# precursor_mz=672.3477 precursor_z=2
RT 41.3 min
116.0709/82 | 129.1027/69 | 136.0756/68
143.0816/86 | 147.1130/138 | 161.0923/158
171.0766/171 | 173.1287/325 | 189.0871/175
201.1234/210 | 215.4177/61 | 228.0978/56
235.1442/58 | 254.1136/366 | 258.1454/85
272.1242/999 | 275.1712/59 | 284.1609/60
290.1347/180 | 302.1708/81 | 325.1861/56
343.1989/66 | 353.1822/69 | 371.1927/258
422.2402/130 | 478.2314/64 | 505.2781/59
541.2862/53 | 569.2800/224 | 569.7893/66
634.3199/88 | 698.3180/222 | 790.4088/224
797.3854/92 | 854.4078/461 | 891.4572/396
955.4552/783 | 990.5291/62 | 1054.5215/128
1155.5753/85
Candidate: YVNVNHIMPTR (0.60); FSVRRFMTGSR (0.10)
The fragments do not clearly separate these candidates.
Neutral mass: 1342.681 Da
Identified fragments (best match):
y9++ 541.2862
a2 235.1442
imm. Y 136.0756
Likely interfering peptide: STTVTGVEM[Oxidation]FQK/2 at m/z 672.33, with y1 147.1130, b2 189.0871, y2 275.1712, b3 290.1347, y3 422.2402, y5 698.3180, y6 797.3854, y7 854.4078, y8 955.4552, y9 1054.5215, y10 1155.5753

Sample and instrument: The sample under study is from Ectocarpus siliculosus. Experimental condition: strain: Ec32; material: histones from isolated nuclei; extract: acid-extracted histones, SDS-PAGE gel band, protease digest. The peptides result from digestion with trypsin. Spectra were recorded on Q Exactive HF-X using HCD fragmentation.